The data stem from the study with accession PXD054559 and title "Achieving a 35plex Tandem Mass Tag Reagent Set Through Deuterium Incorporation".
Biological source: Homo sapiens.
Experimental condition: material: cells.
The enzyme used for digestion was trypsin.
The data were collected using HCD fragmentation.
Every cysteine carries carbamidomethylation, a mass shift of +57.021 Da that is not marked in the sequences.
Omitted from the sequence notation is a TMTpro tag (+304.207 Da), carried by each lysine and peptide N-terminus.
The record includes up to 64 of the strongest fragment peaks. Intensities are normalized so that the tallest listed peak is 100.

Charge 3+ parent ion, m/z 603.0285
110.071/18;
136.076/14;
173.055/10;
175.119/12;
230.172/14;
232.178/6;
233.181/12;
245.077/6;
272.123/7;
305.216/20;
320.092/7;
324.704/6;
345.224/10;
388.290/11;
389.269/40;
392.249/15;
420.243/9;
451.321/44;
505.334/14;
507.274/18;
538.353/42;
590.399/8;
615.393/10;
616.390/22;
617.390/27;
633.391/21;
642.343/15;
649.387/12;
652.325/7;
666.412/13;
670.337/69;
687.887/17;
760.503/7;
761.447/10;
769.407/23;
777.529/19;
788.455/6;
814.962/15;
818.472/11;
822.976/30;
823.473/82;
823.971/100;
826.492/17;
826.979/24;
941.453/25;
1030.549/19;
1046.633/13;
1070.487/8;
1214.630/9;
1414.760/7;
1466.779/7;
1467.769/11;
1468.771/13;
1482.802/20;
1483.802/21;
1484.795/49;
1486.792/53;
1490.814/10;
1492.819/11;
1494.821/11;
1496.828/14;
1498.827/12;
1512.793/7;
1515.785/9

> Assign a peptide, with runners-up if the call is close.
1) SLQQGPDGLRK [secure, 99%]

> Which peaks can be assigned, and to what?
451.32: y1; 777.53: y4; 389.27: y4++; 1046.63: y7; 392.25: b1; 505.33: b2; 633.39: b3; 761.45: b4; 818.47: b5; 1030.55: b7; 590.40: y2-NH3; 760.50: y4-NH3; 305.22: cleaved tag

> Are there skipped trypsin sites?
Total missed: 1 (after R10).